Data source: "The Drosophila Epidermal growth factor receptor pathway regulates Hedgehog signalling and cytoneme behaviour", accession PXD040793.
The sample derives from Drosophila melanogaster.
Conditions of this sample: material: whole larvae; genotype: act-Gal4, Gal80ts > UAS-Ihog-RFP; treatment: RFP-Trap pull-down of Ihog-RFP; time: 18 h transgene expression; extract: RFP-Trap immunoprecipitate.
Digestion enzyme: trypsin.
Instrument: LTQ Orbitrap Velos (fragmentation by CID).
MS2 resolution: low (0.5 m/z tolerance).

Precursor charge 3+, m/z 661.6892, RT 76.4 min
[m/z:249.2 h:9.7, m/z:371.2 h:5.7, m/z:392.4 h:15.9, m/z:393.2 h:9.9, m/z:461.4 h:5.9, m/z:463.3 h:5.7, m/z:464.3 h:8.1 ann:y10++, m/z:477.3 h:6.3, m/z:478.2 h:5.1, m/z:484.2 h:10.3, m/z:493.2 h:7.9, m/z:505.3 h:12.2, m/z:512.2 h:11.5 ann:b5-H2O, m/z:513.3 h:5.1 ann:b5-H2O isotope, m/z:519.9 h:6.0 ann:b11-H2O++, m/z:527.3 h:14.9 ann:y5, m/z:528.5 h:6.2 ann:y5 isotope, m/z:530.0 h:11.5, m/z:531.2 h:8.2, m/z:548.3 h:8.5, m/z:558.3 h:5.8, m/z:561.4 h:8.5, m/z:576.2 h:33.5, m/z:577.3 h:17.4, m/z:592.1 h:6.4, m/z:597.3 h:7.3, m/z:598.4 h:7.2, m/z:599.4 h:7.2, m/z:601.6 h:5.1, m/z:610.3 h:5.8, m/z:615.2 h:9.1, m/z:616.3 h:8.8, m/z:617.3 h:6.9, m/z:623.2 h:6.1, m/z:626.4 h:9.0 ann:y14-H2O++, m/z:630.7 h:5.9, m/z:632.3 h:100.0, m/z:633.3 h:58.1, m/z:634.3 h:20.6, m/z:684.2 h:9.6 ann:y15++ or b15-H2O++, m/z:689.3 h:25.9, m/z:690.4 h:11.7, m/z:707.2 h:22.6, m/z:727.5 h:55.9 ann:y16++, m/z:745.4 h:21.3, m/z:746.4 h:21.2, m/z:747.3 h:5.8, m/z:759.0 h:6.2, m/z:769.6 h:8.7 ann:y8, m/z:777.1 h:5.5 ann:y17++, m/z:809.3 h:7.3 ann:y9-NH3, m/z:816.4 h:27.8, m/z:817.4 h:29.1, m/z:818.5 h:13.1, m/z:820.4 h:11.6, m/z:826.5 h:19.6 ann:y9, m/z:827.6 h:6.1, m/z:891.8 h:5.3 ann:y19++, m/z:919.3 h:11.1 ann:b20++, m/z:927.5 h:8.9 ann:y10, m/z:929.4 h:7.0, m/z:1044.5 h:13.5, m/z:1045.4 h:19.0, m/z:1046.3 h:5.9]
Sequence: NSQTVSPGAITTGNGAPIGIK (very strong)
Error: +1.3 ppm | Intensity explained: 22% | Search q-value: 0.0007 | Protein match: Catalase (Cat, P17336) | Protein's organism: Drosophila melanogaster | Order taken from the database: N1-S2, Q3-T4, S6-T11, N14-A16, P17-I20